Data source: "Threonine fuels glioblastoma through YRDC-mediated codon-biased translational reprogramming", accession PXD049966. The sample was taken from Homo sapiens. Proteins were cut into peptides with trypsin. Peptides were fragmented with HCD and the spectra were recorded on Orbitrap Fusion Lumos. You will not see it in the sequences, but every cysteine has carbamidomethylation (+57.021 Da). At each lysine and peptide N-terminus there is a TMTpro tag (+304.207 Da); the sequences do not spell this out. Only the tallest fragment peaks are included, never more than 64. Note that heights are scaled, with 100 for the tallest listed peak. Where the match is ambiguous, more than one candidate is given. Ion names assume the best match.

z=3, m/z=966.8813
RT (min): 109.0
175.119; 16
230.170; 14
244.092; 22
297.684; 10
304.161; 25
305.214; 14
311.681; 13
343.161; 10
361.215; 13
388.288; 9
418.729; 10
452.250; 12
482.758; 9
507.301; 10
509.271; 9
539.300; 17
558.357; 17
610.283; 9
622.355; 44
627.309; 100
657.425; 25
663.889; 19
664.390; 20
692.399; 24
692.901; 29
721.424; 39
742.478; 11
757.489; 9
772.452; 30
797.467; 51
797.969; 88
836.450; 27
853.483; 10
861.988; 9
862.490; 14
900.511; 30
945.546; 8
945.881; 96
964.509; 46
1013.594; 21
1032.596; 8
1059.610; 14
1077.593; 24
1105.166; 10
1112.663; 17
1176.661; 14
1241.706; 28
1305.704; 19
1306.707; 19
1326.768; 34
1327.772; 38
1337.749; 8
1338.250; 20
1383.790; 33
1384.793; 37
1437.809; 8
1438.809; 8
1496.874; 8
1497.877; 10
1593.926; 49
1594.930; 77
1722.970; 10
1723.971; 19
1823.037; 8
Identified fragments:
y5 627.309
y12++ isotope 797.969
y12 isotope 1594.930
y12++ 797.467
y12 1593.926
b6 964.509
b3 622.355
b4 721.424
y9 isotope 1327.772
y10 isotope 1384.793
y9 1326.768
y10 1383.790
b5-CH4SO 772.452
b6-CH4SO 900.511
y10++ isotope 692.901
b9-CH4SO 1241.706
b5 836.450
y2 304.161
b4-CH4SO 657.425
y10++ 692.399
b7 1077.593
internal DQ 244.092
b7-CH4SO 1013.594
y9++ isotope 664.390
b9 isotope 1306.707
y9++ 663.889
y13 isotope 1723.971
b9 1305.704
b3-CH4SO 558.357
b8-CH4SO 1112.663
y1 175.119
b8 1176.661
y13++ isotope 862.490
intact tag 305.214
y6 1059.610
b1 452.250
y13-NH3++ 853.483
y11 isotope 1497.877
y13 1722.970
internal VDQ 343.161
y13++ 861.988
b2 509.271
y5-NH3 610.283
y11 1496.874
precursor-CH4SO+++ 945.546
Peptide matches: {"M(+15.99)GLVDQLVEPLGPGLKPPEER": 0.99}
Calculated monoisotopic mass: 2897.6182 Da | Precursor mass error: +1.3 ppm | Explained intensity: 81% | Bonds covered: 16 of 20 | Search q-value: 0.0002 | Organism: Homo sapiens | Observed mass: 2897.622 Da